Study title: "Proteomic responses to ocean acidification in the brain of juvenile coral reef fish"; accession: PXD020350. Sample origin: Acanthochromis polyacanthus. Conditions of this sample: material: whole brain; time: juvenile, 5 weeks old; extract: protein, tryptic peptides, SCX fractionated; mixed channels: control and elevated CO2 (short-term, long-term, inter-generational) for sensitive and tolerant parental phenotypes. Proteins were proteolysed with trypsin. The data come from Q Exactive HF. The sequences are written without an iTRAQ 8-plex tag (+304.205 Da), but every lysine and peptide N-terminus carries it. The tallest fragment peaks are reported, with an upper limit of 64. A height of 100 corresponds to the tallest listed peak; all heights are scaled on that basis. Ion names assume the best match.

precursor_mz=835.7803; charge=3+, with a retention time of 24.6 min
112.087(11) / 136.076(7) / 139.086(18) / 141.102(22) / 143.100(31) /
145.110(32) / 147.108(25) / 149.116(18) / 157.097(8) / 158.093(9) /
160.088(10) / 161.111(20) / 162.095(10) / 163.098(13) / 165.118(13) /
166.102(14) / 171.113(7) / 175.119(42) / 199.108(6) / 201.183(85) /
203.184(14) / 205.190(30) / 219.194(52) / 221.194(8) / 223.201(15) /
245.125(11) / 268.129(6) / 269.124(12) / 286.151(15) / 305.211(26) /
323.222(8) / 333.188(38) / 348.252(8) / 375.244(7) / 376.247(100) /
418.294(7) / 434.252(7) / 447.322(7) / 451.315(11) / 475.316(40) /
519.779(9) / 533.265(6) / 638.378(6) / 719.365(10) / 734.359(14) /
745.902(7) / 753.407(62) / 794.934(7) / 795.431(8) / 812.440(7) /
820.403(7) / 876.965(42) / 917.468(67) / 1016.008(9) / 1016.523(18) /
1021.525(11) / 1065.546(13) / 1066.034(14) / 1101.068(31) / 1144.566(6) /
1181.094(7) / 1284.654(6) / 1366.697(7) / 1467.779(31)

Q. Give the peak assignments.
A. 175.119 is y1, 333.188 is y3, 533.265 is y5, 719.365 is y7, 820.403 is y8, 917.468 is y9, 1016.523 is y10, 1467.779 is y15, 812.440 is y16^2, 876.965 is y17^2, 1016.008 is y19^2, 1065.546 is y20^2, 376.247 is b1, 475.316 is b2, 638.378 is b3, 753.407 is b4, 519.779 is b6^2, 794.934 is b12^2, 158.093 is y1-NH3, 245.125 is y2-NH3, 1021.525 is b6-NH3, 348.252 is a1, 447.322 is a2, 171.113 is int VA, 199.108 is int PT, 286.151 is int ER, 112.087 is imm(R-NH3), 136.076 is imm(Y), 305.211 is whole tag, 795.431 is b12^2 M+1

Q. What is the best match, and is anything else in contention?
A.
1. AVYDERPPGSLVPTSVAEASR - 0.99

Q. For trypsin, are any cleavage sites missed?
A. It has none.

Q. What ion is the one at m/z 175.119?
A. The m/z 175.119 peak is y1, meaning the last residue (R), charge 1+.

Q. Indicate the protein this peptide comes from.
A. WD repeat domain 13 (A0A3Q1G464), residues 123 to 143.